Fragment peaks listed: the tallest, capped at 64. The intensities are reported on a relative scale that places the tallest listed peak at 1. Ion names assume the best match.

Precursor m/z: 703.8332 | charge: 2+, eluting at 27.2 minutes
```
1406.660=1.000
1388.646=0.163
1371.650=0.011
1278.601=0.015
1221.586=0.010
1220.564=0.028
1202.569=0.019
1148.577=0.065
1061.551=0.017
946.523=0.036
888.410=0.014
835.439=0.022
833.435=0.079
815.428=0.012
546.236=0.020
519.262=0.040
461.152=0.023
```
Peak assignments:
mz,ion
519.26,y4
833.44,y6
946.52,y7
1061.55,y8
1148.58,y9
461.15,b4
888.41,b7
1202.57,b10
815.43,y6-H2O
1406.66,p
Peptide matches:
1) EESDIKWASRW (99%)
PTMs: none | Formula: C63H91N17O20 | Theoretical neutral mass: 1405.6626 Da | Error: -7.7 ppm | Cleavages seen: 6 of 10 | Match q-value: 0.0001 | Protein's organism: Homo sapiens | Measured neutral mass: 1405.652 Da | Order taken from the database: K6-W7, A8-R10

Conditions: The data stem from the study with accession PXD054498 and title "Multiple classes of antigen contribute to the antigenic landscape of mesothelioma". The sample material stems from Homo sapiens. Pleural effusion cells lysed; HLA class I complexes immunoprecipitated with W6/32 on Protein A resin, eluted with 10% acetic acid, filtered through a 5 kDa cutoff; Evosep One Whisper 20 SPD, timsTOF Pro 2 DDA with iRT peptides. Conditions of this sample: material: pleural effusion cells; clinical group: epithelioid malignant pleural mesothelioma; extract: HLA class I peptides (W6/32 immunoprecipitation). Note that the peptides were measured with no protease digestion. Analysis was carried out on Bruker Daltonics timsTOF series.